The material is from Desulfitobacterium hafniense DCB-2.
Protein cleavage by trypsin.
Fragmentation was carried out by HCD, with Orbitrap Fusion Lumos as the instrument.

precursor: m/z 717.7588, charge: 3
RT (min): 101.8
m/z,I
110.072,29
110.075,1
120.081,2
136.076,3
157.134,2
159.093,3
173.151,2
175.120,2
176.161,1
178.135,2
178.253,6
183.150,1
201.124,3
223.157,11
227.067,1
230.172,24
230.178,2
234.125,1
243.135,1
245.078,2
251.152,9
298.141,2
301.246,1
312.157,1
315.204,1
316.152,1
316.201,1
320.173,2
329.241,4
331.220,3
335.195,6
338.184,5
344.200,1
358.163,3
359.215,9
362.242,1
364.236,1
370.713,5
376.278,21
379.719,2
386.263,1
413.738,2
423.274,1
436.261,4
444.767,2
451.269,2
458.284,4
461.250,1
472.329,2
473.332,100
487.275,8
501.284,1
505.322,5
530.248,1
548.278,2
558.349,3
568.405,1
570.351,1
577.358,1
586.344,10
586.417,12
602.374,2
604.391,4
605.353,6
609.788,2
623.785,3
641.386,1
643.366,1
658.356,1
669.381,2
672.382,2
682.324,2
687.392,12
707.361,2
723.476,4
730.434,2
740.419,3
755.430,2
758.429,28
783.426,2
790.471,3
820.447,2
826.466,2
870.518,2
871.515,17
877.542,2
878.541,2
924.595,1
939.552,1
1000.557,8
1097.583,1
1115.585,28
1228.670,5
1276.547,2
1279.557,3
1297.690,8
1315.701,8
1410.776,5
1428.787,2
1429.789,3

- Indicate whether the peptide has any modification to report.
  Yes, it carries a TMT 6/10/11-plex tag on the N-terminus and a TMT 6/10/11-plex tag on K15.

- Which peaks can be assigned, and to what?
  376.278 is y1; 473.332 is y2; 586.417 is y3; 723.476 is y4; 362.242 is y4^2; 359.215 is b1; 487.275 is b2; 586.344 is b3; 687.392 is b4; 758.429 is b5; 871.515 is b6; 1000.557 is b7; 1115.585 is b8; 1228.670 is b9; 1315.701 is b10; 1428.787 is b11; 783.426 is b12^2; 568.405 is y3-H2O; 669.381 is b4-H2O; 740.419 is b5-H2O; 1097.583 is b8-H2O; 1297.690 is b10-H2O; 1410.776 is b11-H2O; 331.220 is a1; 558.349 is a3; 730.434 is a5; 201.124 is VT internal; 223.157 is LH-CO internal; 227.067 is ED-H2O internal; 243.135 is IE internal; 245.078 is ED internal; 251.152 is LH internal; 298.141 is DIS-H2O internal; 316.152 is DIS internal; 320.173 is SLH-H2O internal; 338.184 is SLH internal; 358.163 is IED internal; 364.236 is LHI internal; 451.269 is ISLH internal; 110.072 is immonium H; 230.172 is tag ion; 1429.789 is b11 isotope

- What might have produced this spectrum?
  (+229.16)-EQVTAIEDISLHIPK(+229.16) [almost certain]

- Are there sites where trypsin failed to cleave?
  Zero.

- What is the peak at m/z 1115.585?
  m/z 1115.585 is b8: the first 8 residues (EQVTAIED), charge 1+.